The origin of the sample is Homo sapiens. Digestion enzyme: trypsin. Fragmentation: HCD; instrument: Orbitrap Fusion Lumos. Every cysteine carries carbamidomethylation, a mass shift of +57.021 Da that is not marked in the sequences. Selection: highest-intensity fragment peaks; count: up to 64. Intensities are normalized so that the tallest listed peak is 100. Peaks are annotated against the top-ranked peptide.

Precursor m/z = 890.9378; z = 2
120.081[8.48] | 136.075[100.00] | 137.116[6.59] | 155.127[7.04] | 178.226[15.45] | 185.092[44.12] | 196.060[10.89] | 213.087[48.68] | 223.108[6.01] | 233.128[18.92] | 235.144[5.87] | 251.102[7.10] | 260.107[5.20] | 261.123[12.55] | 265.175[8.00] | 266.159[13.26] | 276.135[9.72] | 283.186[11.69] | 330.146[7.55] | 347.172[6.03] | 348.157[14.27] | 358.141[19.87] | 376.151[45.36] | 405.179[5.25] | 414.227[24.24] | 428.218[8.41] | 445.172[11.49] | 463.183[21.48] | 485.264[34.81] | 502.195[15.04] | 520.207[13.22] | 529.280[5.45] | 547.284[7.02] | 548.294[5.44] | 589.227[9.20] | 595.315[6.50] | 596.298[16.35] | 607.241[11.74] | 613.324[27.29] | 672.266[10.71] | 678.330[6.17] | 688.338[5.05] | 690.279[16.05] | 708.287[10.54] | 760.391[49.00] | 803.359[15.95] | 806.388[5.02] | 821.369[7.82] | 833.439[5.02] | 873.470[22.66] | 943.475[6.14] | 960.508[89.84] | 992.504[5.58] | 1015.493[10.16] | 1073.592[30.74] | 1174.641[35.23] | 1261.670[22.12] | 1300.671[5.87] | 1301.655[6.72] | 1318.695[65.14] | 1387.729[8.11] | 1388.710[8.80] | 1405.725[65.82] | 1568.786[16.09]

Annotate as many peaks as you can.
155.127 y(1) +K(+8); 283.186 y(2) +Q; 414.227 y(3) +M; 485.264 y(4) +A; 613.324 y(5) +Q; 760.391 y(6) +F; 873.470 y(7) +L; 960.508 y(8) +S; 1073.592 y(9) +I; 1174.641 y(10) +T; 1261.670 y(11) +S; 1318.695 y(12) +G; 1405.725 y(13) +S; 1568.786 y(14) +Y; 213.087 b(2) +DP; 376.151 b(3) +Y; 463.183 b(4) +S; 520.207 b(5) +G; 607.241 b(6) +S; 708.287 b(7) +T; 821.369 b(8) +I; 137.116 y(1)-H2O; 265.175 y(2)-H2O; 266.159 y(2)-NH3; 596.298 y(5)-NH3; 943.475 y(8)-NH3; 1300.671 y(12)-H2O; 1388.710 y(13)-NH3; 358.141 b(3)-H2O; 445.172 b(4)-H2O; 502.195 b(5)-H2O; 589.227 b(6)-H2O; 690.279 b(7)-H2O; 803.359 b(8)-H2O; 185.092 a(2); 348.157 a(3); 223.108 int(YS-CO); 233.128 int(PY-CO); 251.102 int(YS); 260.107 int(MQ); 261.123 int(PY); 276.135 int(FQ); 347.172 int(FQA); 405.179 int(PYSG); 120.081 F immonium; 136.075 Y immonium

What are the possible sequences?
DPYSGSTISLFQAMQK(+8), 0.99

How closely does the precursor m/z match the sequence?
The expected m/z is 890.9369, making the error +1.0 ppm.

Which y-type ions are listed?
y1, y2, y3, y4, y5, y6, y7, y8, y9, y10, y11, y12, y13 and y14.

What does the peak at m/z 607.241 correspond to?
It is b(6) at m/z 607.241: the first 6 residues (DPYSGS), charge 1+.